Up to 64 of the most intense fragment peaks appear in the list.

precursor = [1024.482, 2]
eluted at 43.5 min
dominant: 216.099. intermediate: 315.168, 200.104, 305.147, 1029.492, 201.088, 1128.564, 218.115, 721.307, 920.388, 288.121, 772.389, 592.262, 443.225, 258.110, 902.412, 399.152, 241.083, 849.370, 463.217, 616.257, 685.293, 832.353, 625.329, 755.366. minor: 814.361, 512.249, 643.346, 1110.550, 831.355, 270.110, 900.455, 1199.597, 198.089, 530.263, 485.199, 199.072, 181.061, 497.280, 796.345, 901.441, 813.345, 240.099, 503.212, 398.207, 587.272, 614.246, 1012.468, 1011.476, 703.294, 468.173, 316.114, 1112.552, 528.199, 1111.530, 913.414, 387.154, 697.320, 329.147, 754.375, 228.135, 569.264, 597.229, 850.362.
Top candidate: SQVQSLEQEVAQEEGTSQA
Confidence in the match: 99%
Calculated mass: 2046.9342 Da
Share of listed intensity explained: 73%
Backbone bonds with an ion: 15 of 18
Taxon: Homo sapiens
Measured neutral mass: 2046.949 Da
Peak assignments: y2 +QA 218.115 | y3 +S 305.147 | y5 +GT 463.217 | y6 +E 592.262 | y7 +E 721.307 | y8 +Q 849.370 | b2 +SQ 216.099 | b3 +V 315.168 | b4 +Q 443.225 | b5 +S 530.263 | b6 +L 643.346 | b7 +E 772.389 | b8 +Q 900.455 | b9 +E 1029.492 | b10 +V 1128.564 | b11 +A 1199.597 | y2-H2O 200.104 | y2-NH3 201.088 | y3-NH3 288.121 | y7-H2O 703.294 | y8-H2O 831.355 | b2-H2O 198.089 | b2-NH3 199.072 | b5-H2O 512.249 | b6-H2O 625.329 | b7-H2O 754.375 | b7-NH3 755.366 | b9-H2O 1011.476 | b9-NH3 1012.468 | b10-H2O 1110.550 | b10-NH3 1111.530 | internal QV 228.135 | internal EQ-H2O 240.099 | internal EQ 258.110 | internal EEG 316.114 | internal AQE 329.147 | internal EQE 387.154

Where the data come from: Sample organism: Homo sapiens. Fragmentation was done with HCD.